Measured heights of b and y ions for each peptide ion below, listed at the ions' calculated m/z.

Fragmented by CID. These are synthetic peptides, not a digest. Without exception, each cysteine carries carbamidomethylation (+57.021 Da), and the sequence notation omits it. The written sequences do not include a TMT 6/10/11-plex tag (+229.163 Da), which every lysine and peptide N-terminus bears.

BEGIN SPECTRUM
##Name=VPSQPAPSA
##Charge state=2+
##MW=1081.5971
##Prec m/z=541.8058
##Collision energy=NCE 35
# m/z,Relative,Annotation
177.087,1,y2
274.140,63,y3
329.239,4,b1
426.291,1,b2
442.230,30,y5
513.323,2,b3
641.382,35,b4
754.373,4,y8
809.472,100,b6
END SPECTRUM

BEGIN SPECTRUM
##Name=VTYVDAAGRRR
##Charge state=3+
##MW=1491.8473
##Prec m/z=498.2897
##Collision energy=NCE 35
# m/z,Relative,Annotation
175.119,9,y1
329.239,4,b1
343.712,100,y6²⁺
401.226,1,y7²⁺
430.286,3,b2
450.760,1,y8²⁺
487.321,15,y3
581.825,8,b9²⁺
582.815,7,y10²⁺
593.350,7,b3
659.875,53,b10²⁺
692.418,4,b4
807.445,78,b5
878.482,1,b6
1162.642,1,b9
END SPECTRUM

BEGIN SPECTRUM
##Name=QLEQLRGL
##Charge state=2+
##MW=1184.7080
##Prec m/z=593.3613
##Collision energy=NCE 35
# m/z,Relative,Annotation
189.123,2,y2
229.658,27,y4²⁺
293.687,2,y5²⁺
345.224,6,y3
358.229,32,b1
414.751,11,y7²⁺
458.309,8,y4
471.313,39,b2
499.303,100,b6²⁺
527.814,81,b7²⁺
586.367,27,y5
600.355,31,b3
715.410,18,y6
728.414,45,b4
828.494,41,y7
841.498,25,b5
1054.621,1,b7
END SPECTRUM